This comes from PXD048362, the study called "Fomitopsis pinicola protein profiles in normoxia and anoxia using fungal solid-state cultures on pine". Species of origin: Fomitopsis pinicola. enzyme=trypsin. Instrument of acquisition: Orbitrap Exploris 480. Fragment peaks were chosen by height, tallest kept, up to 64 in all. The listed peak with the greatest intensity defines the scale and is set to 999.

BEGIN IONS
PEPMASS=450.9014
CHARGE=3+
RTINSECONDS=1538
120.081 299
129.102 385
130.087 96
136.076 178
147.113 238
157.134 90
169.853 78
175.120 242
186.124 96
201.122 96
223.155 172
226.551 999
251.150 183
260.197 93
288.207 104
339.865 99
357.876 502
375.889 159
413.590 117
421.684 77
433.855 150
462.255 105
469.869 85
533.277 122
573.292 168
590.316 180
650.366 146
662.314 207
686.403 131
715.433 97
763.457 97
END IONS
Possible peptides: {"KFADAEVQSDIK": "99%"}
Modified residues: none | Share of listed intensity explained: 33% | Cleavages seen: 6 of 11 | Protein match: Transcriptional coregulator SSA1 (FOMPIDRAFT_1021155, S8ET35) | Residues whose order the peaks leave open: K1-A5, S9-D10
Matched peaks: 129.10 y1-H2O; 120.08 Imm-F; 147.11 y1; 662.31 b6; 590.32 y5; 573.29 y5-NH3; 533.28 b5; 462.26 y4; 130.09 y1-NH3; 260.20 y2